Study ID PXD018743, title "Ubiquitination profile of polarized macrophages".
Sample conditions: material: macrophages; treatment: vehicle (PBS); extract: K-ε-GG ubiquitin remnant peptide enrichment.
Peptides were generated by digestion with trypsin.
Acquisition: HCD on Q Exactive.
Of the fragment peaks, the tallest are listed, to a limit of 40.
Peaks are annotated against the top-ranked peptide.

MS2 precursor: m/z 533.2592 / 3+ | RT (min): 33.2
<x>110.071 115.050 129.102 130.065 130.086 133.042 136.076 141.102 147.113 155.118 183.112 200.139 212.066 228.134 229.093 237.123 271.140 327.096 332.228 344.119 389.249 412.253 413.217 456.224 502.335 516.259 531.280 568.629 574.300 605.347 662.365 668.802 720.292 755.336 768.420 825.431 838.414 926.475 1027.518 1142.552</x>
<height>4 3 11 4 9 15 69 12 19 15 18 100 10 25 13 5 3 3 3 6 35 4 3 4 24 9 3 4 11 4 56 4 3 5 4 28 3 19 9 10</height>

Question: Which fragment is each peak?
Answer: 129.102 is y1-H2O; 130.086 is y1-NH3; 133.042 is imm(C(cam)); 136.076 is imm(Y); 147.113 is y1; 200.139 is a2; 228.134 is b2; 229.093 is internal NN; 344.119 is internal NND; 389.249 is y2; 413.217 is y5^2; 456.224 is b4; 502.335 is y3; 516.259 is internal C[+57.0215]IK[+114.0429]; 662.365 is y4; 755.336 is b7-H2O; 825.431 is y5; 926.475 is y6; 1027.518 is y7; 1142.552 is y8

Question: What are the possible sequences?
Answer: NINNDTTYC[+57.0215]IK[+114.0429]K
Probability correct: 99%